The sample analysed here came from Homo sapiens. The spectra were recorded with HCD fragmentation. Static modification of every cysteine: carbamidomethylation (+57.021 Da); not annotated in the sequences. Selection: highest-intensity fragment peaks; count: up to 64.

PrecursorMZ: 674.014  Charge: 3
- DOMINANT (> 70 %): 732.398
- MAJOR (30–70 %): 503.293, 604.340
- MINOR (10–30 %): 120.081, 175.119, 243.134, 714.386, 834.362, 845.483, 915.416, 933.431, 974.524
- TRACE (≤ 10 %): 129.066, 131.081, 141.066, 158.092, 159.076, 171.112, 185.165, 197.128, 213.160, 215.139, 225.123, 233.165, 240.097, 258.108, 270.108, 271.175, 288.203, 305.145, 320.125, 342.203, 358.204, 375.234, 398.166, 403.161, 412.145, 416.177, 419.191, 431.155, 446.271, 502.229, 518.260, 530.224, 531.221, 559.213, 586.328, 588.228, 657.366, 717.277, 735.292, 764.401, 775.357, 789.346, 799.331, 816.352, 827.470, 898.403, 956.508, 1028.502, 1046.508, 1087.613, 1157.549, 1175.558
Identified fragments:
y1: 175.119
y2: 288.203
y3: 375.234
y4: 446.271
y5: 503.293
y6: 604.340
y8: 732.398
y9: 845.483
y10: 974.524
y11: 1087.613
b2: 159.076
b4: 416.177
b6: 588.228
b7: 735.292
b8: 834.362
b9: 933.431
b10: 1046.508
b11: 1175.558
y1-NH3: 158.092
y2-NH3: 271.175
y3-NH3: 358.204
y6-H2O: 586.328
y7-H2O: 657.366
y8-H2O: 714.386
y9-H2O: 827.470
y10-H2O: 956.508
b2-H2O: 141.066
b3-H2O: 270.108
b4-H2O: 398.166
b7-H2O: 717.277
b8-H2O: 816.352
b9-H2O: 915.416
b10-H2O: 1028.502
b11-H2O: 1157.549
a2: 131.081
internal GA: 129.066
internal LG: 171.112
internal VL-CO: 185.165
internal VL: 213.160
internal LE-CO: 215.139
internal LE-H2O: 225.123
internal EQ-H2O: 240.097
internal LE: 243.134
internal EQ: 258.108
internal GDF: 320.125
internal VLE: 342.203
internal GDFV: 419.191
imm. F: 120.081
Top candidate: GTEQGDFVVLELGATGASLR (confidence 99%)
From protein: Hexokinase-3 (HK3, P52790)
Position in protein: 85-104
Neutral mass: 2019.020 Da